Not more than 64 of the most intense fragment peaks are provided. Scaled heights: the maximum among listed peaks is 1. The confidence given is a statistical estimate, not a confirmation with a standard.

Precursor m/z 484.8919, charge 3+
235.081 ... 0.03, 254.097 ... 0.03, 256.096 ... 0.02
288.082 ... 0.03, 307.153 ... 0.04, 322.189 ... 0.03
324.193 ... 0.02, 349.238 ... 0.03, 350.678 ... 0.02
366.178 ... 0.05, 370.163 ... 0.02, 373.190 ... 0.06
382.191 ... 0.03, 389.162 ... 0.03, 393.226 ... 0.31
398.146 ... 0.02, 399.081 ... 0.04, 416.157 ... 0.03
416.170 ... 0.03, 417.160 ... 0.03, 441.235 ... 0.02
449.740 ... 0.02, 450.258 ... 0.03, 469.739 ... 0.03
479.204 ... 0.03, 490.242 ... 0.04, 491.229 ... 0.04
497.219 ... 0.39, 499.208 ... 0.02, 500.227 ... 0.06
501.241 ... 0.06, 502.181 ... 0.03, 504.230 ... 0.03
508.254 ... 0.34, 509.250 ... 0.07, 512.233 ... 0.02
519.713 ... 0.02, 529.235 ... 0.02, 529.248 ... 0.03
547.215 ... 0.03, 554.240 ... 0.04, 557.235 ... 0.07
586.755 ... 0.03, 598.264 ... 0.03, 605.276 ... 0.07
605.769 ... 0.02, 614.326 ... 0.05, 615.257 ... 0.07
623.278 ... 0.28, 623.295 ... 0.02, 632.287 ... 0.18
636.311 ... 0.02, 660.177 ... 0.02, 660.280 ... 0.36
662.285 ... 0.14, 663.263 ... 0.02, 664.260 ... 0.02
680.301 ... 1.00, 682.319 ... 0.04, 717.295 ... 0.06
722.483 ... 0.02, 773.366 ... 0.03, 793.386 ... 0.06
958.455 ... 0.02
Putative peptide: MLHDYIGDDAFR 99%
Precursor error: +2.4 ppm
Bonds covered: 8 of 11
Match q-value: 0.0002
Assigned peaks:
235.081 ... 0.03 <?>, 254.097 ... 0.03 <?>, 256.096 ... 0.02 <?>
288.082 ... 0.03 <internal GDD>, 307.153 ... 0.04 <?>, 322.189 ... 0.03 <y2>
324.193 ... 0.02 <?>, 349.238 ... 0.03 <?>, 350.678 ... 0.02 <?>
366.178 ... 0.05 <internal LHD>, 370.163 ... 0.02 <?>, 373.190 ... 0.06 <?>
382.191 ... 0.03 <b3>, 389.162 ... 0.03 <?>, 393.226 ... 0.31 <y3>
398.146 ... 0.02 <?>, 399.081 ... 0.04 <?>, 416.157 ... 0.03 <internal HDY>
416.170 ... 0.03 <?>, 417.160 ... 0.03 <?>, 441.235 ... 0.02 <?>
449.740 ... 0.02 <?>, 450.258 ... 0.03 <?>, 469.739 ... 0.03 <?>
479.204 ... 0.03 <b4-H2O>, 490.242 ... 0.04 <y4-H2O>, 491.229 ... 0.04 <y4-NH3>
497.219 ... 0.39 <b4>, 499.208 ... 0.02 <?>, 500.227 ... 0.06 <?>
501.241 ... 0.06 <?>, 502.181 ... 0.03 <?>, 504.230 ... 0.03 <?>
508.254 ... 0.34 <y4>, 509.250 ... 0.07 <?>, 512.233 ... 0.02 <?>
519.713 ... 0.02 <?>, 529.235 ... 0.02 <?>, 529.248 ... 0.03 <?>
547.215 ... 0.03 <?>, 554.240 ... 0.04 <?>, 557.235 ... 0.07 <b10-H2O^2+>
586.755 ... 0.03 <?>, 598.264 ... 0.03 <?>, 605.276 ... 0.07 <?>
605.769 ... 0.02 <?>, 614.326 ... 0.05 <?>, 615.257 ... 0.07 <?>
623.278 ... 0.28 <y5>, 623.295 ... 0.02 <?>, 632.287 ... 0.18 <a5>
636.311 ... 0.02 <?>, 660.177 ... 0.02 <?>, 660.280 ... 0.36 <b5>
662.285 ... 0.14 <y6-H2O>, 663.263 ... 0.02 <?>, 664.260 ... 0.02 <?>
680.301 ... 1.00 <y6>, 682.319 ... 0.04 <?>, 717.295 ... 0.06 <?>
722.483 ... 0.02 <?>, 773.366 ... 0.03 <b6>, 793.386 ... 0.06 <y7>
958.455 ... 0.02 <?>

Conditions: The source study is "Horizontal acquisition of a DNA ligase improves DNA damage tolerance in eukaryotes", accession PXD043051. Sample: Adineta vaga. Recorded for this sample: material: whole animal soluble protein extract. Digested with trypsin. Analysis was carried out on timsTOF Pro.